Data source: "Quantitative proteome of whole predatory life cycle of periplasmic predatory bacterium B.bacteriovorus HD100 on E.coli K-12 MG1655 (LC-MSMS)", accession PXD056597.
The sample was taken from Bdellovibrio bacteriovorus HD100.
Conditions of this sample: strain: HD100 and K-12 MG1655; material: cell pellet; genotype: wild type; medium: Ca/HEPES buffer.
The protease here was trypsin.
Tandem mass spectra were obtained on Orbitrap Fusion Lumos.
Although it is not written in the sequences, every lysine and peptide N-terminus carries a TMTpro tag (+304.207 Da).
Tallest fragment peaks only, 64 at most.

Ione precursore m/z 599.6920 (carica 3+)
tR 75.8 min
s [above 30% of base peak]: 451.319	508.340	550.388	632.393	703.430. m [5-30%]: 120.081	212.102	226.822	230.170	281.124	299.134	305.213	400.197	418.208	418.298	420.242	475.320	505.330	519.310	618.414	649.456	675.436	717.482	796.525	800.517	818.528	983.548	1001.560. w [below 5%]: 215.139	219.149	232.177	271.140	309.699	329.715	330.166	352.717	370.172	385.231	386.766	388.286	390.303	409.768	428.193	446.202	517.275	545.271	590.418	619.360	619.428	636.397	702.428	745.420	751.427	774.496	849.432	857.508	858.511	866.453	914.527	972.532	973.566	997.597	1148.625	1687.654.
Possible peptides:
- ISLVTLDDQGK: 0.99
Elemental formula: C67[13C]14H139N15[15N]4O25
Mass error: +0.1 ppm
Cleavages seen: 10 of 10
Protein's organism: Bdellovibrio bacteriovorus
Peaks accounted for: 305.213 = cleaved tag, 330.166 = internal TLD, 390.303 = a1, 418.298 = b1, 451.319 = y1, 505.330 = b2, 508.340 = y2, 590.418 = a3, 618.414 = b3, 636.397 = y3, 717.482 = b4, 751.427 = y4, 800.517 = b5-H2O, 818.528 = b5, 849.432 = y5-NH3, 866.453 = y5